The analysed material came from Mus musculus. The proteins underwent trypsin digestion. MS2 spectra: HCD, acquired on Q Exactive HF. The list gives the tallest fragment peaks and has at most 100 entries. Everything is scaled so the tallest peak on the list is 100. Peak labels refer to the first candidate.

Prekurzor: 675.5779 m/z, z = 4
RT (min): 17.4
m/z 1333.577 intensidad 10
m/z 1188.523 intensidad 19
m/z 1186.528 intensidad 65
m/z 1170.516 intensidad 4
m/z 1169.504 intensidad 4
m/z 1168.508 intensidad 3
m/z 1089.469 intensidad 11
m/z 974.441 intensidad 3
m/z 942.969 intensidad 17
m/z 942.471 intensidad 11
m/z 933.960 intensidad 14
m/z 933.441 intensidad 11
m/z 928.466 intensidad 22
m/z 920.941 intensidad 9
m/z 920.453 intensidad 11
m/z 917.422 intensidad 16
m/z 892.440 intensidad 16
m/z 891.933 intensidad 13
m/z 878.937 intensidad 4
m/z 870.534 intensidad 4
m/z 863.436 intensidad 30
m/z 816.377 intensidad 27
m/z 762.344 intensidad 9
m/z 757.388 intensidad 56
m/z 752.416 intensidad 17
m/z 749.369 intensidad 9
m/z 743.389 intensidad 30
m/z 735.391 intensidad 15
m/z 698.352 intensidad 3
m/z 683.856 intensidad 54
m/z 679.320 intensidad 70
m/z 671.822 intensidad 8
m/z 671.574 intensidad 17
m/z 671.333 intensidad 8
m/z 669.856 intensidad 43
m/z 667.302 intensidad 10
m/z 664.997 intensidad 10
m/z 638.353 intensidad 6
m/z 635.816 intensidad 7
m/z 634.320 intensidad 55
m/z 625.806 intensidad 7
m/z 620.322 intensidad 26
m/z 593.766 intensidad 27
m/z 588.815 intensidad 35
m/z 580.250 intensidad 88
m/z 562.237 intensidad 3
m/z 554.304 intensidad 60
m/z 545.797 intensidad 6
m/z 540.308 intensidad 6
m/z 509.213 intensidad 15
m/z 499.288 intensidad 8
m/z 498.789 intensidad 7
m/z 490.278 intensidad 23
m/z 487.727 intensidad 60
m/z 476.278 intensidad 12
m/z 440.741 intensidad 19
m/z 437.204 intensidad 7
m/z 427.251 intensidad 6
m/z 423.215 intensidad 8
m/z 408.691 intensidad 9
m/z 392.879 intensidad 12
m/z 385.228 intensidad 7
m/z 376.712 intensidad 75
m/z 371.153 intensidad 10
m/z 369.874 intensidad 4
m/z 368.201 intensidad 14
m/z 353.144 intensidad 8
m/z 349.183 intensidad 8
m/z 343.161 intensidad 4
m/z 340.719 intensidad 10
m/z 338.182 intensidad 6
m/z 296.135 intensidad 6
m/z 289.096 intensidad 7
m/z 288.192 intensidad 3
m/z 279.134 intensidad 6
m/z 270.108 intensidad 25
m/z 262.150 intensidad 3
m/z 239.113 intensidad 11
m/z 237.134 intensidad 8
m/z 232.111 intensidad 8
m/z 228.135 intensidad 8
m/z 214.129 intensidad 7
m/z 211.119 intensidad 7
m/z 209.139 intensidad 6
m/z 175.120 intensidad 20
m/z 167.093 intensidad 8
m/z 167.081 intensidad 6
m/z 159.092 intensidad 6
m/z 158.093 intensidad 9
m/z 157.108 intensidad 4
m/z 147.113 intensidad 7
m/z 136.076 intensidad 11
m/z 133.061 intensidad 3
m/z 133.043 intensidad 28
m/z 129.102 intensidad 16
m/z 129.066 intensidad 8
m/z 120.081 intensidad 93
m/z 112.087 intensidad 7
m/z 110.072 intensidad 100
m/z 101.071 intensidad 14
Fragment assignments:
  175.120 y1+
  262.150 y2+
  349.183 y3+
  509.213 y4+
  580.250 y5+
  679.320 y6+
  816.377 y7+
  408.691 y7++
  917.422 y8+
  1089.469 y9+
  1186.528 y10+
  593.766 y10++
  667.302 y11++
  974.441 y16++
  214.129 b2+
  427.251 b4+
  752.416 b7+
  376.712 b7++
  440.741 b8++
  490.278 b9++
  554.304 b10++
  369.874 b10+++
  634.320 b11++
  423.215 b11+++
  683.856 b12++
  757.388 b13++
  891.933 b15++
  942.471 b16++
  157.108 y1-H2O+
  158.093 y1-NH3+
  562.237 y5-H2O+
  1168.508 y10-H2O+
  1169.504 y10-NH3+
  735.391 b7-NH3+
  368.201 b7-NH3++
  545.797 b10-NH3++
  625.806 b11-NH3++
  209.139 internal-HV-CO
  211.119 internal-TH-CO
  228.135 internal-QV
  237.134 internal-HV
  239.113 internal-TH
  270.108 internal-PD(cam)
  289.096 internal-QC(cam)
  338.182 internal-THV
  343.161 internal-DQV
  353.144 internal-PD(cam)T-H2O
  371.153 internal-PD(cam)T
  101.071 immonium Q
  110.072 immonium H
  112.087 immonium R-NH3
  120.081 immonium F
  133.043 immonium C(cam)
  892.440 b15++ M+1
  942.969 b16++ M+1
  1170.516 y10-NH3+ M+1
Sequence: RGGRPLDQVQC(cam)VFPD(cam)THVAC(cam)SSR
ID confidence: likely, 75%
Neutral mass: 2698.282 Da